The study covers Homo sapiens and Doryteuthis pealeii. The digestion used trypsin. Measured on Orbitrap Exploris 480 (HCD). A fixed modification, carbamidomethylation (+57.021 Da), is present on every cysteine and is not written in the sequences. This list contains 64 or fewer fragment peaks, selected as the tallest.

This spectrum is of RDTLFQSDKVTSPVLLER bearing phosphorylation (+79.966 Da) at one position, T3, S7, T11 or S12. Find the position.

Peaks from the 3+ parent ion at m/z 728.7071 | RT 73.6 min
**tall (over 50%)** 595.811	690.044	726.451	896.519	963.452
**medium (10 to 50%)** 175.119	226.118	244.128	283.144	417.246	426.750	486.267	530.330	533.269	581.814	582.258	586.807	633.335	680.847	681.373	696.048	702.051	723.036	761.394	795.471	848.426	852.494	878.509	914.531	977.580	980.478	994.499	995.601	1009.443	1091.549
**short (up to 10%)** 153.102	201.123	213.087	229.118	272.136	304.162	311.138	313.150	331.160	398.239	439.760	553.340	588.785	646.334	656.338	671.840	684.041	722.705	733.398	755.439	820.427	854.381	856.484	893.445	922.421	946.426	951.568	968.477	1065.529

When tested against b11++ at 646.334 and y7+ at 893.445, the placement at S12 holds and the placement at T11 does not. Putting the modification on S12 matches b10++ at 595.811, b8+ at 963.452 and b9+ at 1091.549; putting it on S7 does not. A modification at S12 accounts for b10++ at 595.811, b6+ at 761.394 and b8+ at 963.452, whereas one at T3 does not. So it is S12: RDTLFQSDKVTS[Phospho]PVLLER.

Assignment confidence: almost certain
What each peak is: 726.451 y6+, 963.452 b8+, 896.519 y8-H3PO4+, 595.811 b10++, 761.394 b6+, 633.335 b5+, 586.807 b10-H2O++, 696.048 precursor-H3PO4+++, 486.267 b4+, 175.119 y1+, 1091.549 b9+, 795.471 y7-H3PO4+, 848.426 b7+, 994.499 y8+, 530.330 y4+, 723.036 precursor-NH3+++, 417.246 y3+, 680.847 b12-H3PO4++, 244.128 int DK, 201.123 int VT, 946.426 b8-NH3+, 722.705 precursor-H2O+++, 733.398 a6+, 646.334 b11++, 331.160 int SDK, 893.445 y7+, 313.150 int SDK-H2O, 304.162 y2+, 820.427 a7+, 272.136 b2+, 398.239 y7-H3PO4++